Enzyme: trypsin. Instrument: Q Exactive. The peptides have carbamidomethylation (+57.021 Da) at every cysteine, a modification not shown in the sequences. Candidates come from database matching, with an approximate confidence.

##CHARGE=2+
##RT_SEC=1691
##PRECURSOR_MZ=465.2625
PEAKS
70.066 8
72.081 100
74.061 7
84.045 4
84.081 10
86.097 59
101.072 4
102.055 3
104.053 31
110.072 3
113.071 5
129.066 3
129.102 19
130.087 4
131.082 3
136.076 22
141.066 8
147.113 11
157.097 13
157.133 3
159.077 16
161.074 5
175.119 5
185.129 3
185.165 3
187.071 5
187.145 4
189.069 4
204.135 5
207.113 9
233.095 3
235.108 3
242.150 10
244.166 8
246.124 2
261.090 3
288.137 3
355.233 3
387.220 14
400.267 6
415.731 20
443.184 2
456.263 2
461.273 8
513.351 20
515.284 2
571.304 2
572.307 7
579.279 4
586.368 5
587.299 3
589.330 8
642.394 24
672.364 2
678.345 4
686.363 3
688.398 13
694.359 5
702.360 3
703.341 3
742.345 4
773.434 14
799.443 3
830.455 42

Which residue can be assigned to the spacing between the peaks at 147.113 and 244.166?
A residue mass of 97.053, that of proline (P), matches the observed gap of 97.053.

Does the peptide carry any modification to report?
None.

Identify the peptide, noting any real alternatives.
VGMELRPK
Est. probability: 90%

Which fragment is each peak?
70.07 imm(P), 72.08 imm(V), 84.05 imm(E-18), 84.08 imm(K-17), 86.10 imm(L/I), 102.06 imm(E), 104.05 imm(M), 129.10 a2, 130.09 y1-17, 147.11 y1, 157.10 b2, 161.07 internal-GM-28, 189.07 internal-GM, 233.10 internal-ME-28, 244.17 y2, 261.09 internal-ME, 288.14 b3, 387.22 y6^2, 400.27 y3, 415.73 y7^2, 456.26 precursor-18^2, 513.35 y4, 642.39 y5, 686.36 b6, 773.43 y6, 830.46 y7

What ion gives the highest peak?
m/z: 72.081 | Ion: imm(V) | Description: the immonium ion of valine

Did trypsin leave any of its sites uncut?
No, none.

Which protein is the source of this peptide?
ABC transporter substrate-binding protein (LMG27198_11270, A0A9W6LR12, Methylocystis echinoides), residues 322 to 329 (shared; other genes: 2).